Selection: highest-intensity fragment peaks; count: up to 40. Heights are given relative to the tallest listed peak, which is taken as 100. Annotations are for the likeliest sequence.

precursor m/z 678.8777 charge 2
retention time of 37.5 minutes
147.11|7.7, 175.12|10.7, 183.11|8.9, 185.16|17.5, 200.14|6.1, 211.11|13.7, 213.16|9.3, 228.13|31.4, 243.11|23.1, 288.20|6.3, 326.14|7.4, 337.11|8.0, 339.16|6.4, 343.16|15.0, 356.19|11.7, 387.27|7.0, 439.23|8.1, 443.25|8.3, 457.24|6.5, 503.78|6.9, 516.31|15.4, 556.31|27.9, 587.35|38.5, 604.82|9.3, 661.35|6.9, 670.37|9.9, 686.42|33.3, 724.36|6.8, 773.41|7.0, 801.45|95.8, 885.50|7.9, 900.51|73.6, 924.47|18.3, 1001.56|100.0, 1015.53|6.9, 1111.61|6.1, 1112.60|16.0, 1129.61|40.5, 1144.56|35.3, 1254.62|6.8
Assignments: 175.12 (y(1)) | 288.20 (y(2)) | 387.27 (y(3)) | 516.31 (y(4)) | 587.35 (y(5)) | 686.42 (y(6)) | 801.45 (y(7)) | 900.51 (y(8)) | 1001.56 (y(9)) | 1129.61 (y(10)) | 228.13 (b(2)) | 356.19 (b(3)) | 457.24 (b(4)) | 556.31 (b(5)) | 1111.61 (y(10)-H2O) | 1112.60 (y(10)-NH3) | 211.11 (b(2)-NH3) | 339.16 (b(3)-NH3) | 439.23 (b(4)-H2O) | 200.14 (a(2)) | 670.37 (parent-NH3^2) | 185.16 (int. VI-CO) | 213.16 (int. VI) | 243.11 (int. NQ)
Proposed peptide: INQTVDVAEVIR
ID confidence: 99%
Other possibilities: n/a
Modified residues: none; Elemental formula: C58H101N17O20; Theoretical neutral mass: 1355.7409 Da; Explained intensity: 79%; Backbone bonds with an ion: 10 of 11; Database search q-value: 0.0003; Stretches of unproven order: I1-N2

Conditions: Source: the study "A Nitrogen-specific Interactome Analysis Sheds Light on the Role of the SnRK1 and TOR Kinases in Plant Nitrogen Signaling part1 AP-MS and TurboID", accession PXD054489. organism=Arabidopsis thaliana. The sample: strain: PSB-D cell culture; material: cell suspension culture cells. The sample was digested using trypsin. The mass spectrometer used for acquisition was Q Exactive.